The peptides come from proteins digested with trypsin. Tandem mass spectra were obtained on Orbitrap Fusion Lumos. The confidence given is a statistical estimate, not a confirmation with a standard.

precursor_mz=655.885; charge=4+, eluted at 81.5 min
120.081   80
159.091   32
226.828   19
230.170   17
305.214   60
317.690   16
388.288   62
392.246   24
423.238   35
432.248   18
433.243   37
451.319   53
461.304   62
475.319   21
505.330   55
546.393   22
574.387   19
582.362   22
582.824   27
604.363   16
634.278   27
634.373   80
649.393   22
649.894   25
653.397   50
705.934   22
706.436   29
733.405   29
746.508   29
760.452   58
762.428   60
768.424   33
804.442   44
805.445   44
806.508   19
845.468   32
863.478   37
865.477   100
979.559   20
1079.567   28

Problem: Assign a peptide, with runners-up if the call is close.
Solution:
#1 (+304.21)-SIEQTFSIIK(+304.21)PN(+0.98)AMK(+304.21), 0.99

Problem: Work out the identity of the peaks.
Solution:
865.477: y_5
120.081: imm F
634.373: b_3
305.214: whole tag
762.428: b_4
505.330: b_2
451.319: y_1
653.397: y_3
863.478: b_5
433.243: y_5++
768.424: y_4
845.468: b_5-H2O
706.436: y_7++ isotope
746.508: internal SIIK(+304.21)
1079.567: b_7-H2O
649.894: y_6++ isotope
392.246: b_1
582.362: y_2
546.393: internal IK(+304.21)
649.393: y_6++
705.934: y_7++